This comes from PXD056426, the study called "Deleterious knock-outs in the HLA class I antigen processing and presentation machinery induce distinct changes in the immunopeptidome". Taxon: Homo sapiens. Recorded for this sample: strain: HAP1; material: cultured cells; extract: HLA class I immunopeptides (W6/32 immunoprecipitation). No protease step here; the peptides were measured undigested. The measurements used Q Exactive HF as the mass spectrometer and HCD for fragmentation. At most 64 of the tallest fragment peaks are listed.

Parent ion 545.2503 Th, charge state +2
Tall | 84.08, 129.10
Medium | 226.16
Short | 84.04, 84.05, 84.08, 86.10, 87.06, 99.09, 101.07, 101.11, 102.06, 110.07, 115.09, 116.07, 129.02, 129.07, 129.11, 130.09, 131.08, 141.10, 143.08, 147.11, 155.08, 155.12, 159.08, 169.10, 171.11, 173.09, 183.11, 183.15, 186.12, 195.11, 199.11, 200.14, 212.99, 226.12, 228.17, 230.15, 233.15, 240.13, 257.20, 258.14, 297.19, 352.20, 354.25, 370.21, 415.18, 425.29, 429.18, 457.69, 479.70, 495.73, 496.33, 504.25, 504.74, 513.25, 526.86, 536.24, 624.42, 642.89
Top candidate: KEADEM[Oxidation]HTL (90%)
Modifications: oxidation on M6; Theoretical neutral mass: 1088.4808 Da; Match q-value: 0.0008; Protein match: Kinectin (KTN1, Q86UP2); Residues: 1123-1131; Taxon: Homo sapiens; Stretches of unproven order: K1-E2, A3-M6
Peaks accounted for:
mz,ion
233.15,y2
370.21,y3
258.14,b2
429.18,b7++
479.70,b8++
352.20,y3-H2O
240.13,b2-H2O
101.11,a1
230.15,a2
513.25,precursor-CH4SO++
536.24,precursor-H2O++
84.05,immonium E-H2O
84.08,immonium K-NH3
86.10,immonium L/I
102.06,immonium E
110.07,immonium H